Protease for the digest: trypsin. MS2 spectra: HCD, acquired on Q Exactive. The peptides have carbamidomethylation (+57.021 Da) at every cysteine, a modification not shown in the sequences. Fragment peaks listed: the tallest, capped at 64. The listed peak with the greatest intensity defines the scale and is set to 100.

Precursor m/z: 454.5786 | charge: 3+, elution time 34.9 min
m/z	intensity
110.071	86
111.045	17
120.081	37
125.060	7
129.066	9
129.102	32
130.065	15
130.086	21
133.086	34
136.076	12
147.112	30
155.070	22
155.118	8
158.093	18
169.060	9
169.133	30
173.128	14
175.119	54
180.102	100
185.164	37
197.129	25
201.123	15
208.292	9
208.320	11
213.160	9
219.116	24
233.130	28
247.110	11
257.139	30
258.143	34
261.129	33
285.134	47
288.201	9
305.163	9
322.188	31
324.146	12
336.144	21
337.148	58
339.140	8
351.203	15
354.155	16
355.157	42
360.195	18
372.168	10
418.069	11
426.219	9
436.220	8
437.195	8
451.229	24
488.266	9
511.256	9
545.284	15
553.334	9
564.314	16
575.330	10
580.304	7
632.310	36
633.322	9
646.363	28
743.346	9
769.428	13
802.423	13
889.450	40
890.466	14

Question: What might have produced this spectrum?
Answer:
  LM[Oxidation]VISGLSGHGFK: very strong, 99%

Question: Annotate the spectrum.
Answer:
110.07,H immonium
120.08,F immonium
129.10,y1-18
130.09,y1-17
147.11,y1
197.13,b2-64
233.13,a2
261.13,b2
339.14,SGHG internal
351.20,y3
360.20,b3
436.22,y9-18(2+)
488.27,y4
545.28,y5
553.33,b6-64
632.31,y6
802.42,y8
889.45,y9